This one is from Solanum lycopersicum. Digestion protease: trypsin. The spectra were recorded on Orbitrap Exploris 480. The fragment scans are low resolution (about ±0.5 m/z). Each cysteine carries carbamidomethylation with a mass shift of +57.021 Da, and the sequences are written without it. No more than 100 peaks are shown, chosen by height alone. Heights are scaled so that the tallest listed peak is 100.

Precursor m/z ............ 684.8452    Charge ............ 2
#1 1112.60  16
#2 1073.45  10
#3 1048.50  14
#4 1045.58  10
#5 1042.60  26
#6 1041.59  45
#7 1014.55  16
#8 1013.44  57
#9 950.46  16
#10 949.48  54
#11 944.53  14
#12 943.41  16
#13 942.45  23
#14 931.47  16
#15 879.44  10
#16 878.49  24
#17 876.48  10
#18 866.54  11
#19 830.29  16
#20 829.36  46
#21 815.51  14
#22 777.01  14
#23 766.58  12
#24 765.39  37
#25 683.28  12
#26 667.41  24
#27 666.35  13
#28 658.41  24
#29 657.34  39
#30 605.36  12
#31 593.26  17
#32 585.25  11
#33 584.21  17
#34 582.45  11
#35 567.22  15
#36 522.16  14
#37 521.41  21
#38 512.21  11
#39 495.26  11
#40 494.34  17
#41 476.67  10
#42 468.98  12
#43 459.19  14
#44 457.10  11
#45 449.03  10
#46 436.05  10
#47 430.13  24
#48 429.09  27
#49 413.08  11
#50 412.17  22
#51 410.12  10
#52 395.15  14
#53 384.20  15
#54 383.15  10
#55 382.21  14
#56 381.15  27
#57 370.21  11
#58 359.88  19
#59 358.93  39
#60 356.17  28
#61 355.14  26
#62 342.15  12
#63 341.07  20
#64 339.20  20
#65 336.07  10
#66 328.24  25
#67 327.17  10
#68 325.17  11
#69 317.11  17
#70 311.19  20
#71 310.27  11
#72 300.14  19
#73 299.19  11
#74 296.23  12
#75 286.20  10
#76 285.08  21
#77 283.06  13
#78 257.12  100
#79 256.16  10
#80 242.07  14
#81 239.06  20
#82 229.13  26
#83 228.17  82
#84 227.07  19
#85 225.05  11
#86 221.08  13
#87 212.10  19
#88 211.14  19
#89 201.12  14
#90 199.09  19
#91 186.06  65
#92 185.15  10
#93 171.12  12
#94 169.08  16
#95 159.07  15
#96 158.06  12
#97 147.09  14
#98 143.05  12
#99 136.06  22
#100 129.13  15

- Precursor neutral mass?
  With 1.00728 as the proton mass, (m/z − 1.00728) × 2 = 1367.676 Da.

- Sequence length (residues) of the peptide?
  Peptide length = 13 residues.

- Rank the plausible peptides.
  ANAVALGDYLM[Oxidation]SK
ID confidence: almost certain
Alternatives: -

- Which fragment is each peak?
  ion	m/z
y1	147.09
y3	381.15
y4	494.34
y5	657.34
y7	829.36
y8	942.45
y9	1013.44
y10	1112.60
b2	186.06
b3	257.12
b4	356.17
y1-H2O	129.13
b2-NH3	169.08
b3-H2O	239.06
b4-NH3	339.20
b5-NH3	410.12
a2	158.06
Y immonium	136.06
y7 isotope	830.29
y8 isotope	943.41
y9 isotope	1014.55

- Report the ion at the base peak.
  Ion: b3. m/z: 257.12. Corresponds to the first 3 residues (ANA), charge 1+.

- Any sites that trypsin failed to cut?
  No.

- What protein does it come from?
  Serine hydroxymethyltransferase (LOC101256090, A0A3Q7GNF6), residues 320 to 332.

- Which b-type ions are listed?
  b2, b3 and b4.